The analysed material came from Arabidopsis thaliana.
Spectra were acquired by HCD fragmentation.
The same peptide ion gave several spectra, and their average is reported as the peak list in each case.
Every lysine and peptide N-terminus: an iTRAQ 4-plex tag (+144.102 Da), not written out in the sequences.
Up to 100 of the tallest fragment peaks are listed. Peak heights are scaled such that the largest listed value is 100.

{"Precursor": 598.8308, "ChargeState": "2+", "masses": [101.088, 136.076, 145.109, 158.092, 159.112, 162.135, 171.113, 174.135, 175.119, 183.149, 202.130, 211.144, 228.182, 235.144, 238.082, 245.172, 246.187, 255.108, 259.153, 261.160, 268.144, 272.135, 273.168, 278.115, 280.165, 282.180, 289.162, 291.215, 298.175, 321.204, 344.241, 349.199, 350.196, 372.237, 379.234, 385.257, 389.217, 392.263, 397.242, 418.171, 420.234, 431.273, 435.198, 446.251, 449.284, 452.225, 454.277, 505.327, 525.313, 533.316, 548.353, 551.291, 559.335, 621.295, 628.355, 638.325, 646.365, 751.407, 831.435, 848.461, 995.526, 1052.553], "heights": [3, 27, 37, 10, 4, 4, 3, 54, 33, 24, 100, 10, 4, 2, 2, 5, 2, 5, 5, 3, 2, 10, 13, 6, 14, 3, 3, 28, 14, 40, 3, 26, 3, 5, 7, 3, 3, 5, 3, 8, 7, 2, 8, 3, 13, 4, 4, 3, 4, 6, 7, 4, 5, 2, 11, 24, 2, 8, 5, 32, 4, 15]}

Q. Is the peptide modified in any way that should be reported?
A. No, nothing to report.

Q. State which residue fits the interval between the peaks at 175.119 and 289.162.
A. Delta = 114.043; match: asparagine (N) (residue mass 114.043).

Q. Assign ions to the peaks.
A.
175.12,y1
289.16,y2
452.23,y3
551.29,y4
638.33,y5
751.41,y6
848.46,y7
995.53,y8
202.13,b1
349.20,b2
446.25,b3
559.34,b4
646.37,b5
158.09,y1-NH3
272.14,y2-NH3
435.20,y3-NH3
621.30,y5-NH3
831.44,y7-NH3
628.36,b5-H2O
174.14,a1
321.20,a2
183.15,int. PI-CO
211.14,int. PI
278.12,int. YN
280.17,int. PIS-H2O
298.18,int. PIS
397.24,int. PISV
136.08,Y immonium
145.11,cleaved tag
350.20,b2 isotope

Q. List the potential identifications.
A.
1. GFPISVYNR (confident)

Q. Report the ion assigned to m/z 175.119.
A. Peak at m/z 175.119, assigned y1: the last residue (R), charge 1+.

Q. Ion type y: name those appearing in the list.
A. y1, y2, y3, y4, y5, y6, y7 and y8.